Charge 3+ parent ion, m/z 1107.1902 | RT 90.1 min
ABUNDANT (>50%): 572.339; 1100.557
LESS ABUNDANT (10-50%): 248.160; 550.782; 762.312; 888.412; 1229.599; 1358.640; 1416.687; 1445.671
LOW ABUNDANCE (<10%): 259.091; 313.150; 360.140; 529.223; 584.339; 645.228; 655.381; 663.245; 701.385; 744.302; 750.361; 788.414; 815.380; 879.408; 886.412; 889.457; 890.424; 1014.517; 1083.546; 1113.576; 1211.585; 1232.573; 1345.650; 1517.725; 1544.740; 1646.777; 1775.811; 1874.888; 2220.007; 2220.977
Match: ESSTEEVKPSASIATEEVSEEPNTSEPQVTK (firm, 99%)
PTMs: none | Formula: C137H223N35O60 | Monoisotopic mass: 3318.5474 Da | Precursor neutral mass: 3318.549 Da | Stretches of unproven order: E1-E6, K8-S12, P22-N23, P27-V29, T30-K31
Ion assignments: 248.160 y2 | 259.091 EE internal | 313.150 PNT internal | 360.140 TEE internal | 529.223 PNTSE internal | 550.782 y10++ | 572.339 y5 | 645.228 b6-H2O | 663.245 b6 | 701.385 y6 | 744.302 b7-H2O | 750.361 b15-H2O++ | 762.312 b7 | 788.414 y7 | 815.380 b16-NH3++ | 879.408 b17-H2O++ | 888.412 b17++ | 889.457 y8 | 1100.557 y10 | 1211.585 y11-H2O | 1229.599 y11 | 1232.573 b12 | 1345.650 b13 | 1358.640 y12 | 1416.687 b14 | 1445.671 y13 | 1517.725 b15 | 1544.740 y14 | 1646.777 b16 | 1775.811 b17 | 1874.888 b18 | 2220.007 b21

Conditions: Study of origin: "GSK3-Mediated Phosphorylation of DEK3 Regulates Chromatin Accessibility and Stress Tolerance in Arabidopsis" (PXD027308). organism=Arabidopsis thaliana. Conditions of this sample: material: seedling nuclei; time: 10 days old; genotype: DEK3-GFP wild type; treatment: GFP immunoprecipitation; extract: anti-GFP pull-down of cross-linked nuclear extract. The protease here was trypsin. Instrument used: Q Exactive. Fragmentation used: HCD.